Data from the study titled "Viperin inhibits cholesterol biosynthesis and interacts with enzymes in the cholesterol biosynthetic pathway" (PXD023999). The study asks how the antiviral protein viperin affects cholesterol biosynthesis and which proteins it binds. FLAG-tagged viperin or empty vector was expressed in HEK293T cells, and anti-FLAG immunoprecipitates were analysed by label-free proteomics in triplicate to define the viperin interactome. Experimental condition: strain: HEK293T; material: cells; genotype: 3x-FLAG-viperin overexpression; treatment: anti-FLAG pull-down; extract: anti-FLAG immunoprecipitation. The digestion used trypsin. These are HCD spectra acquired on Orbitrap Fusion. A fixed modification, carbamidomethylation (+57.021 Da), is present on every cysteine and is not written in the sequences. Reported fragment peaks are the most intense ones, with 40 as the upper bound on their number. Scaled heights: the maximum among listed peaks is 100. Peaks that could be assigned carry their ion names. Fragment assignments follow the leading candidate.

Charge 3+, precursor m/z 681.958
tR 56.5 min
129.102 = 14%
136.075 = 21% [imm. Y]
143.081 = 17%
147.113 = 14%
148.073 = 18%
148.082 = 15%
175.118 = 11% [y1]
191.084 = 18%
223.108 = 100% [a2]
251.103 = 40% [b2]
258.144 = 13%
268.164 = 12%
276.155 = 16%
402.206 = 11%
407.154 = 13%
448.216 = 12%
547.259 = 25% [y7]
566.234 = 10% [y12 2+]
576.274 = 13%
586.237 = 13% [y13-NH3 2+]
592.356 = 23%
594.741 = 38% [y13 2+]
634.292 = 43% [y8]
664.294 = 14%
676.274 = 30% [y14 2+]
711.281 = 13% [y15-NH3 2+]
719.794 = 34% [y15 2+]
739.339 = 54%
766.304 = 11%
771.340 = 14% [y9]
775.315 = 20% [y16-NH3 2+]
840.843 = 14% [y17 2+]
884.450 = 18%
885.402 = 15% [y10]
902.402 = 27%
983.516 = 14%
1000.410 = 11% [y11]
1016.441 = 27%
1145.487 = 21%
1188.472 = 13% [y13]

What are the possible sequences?
1. SYLNQSYGMDNHSGGGGGSR, very strong, 99%

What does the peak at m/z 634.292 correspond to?
Ion y8 is the peak at m/z 634.292: the last 8 residues (SGGGGGSR), charge 1+.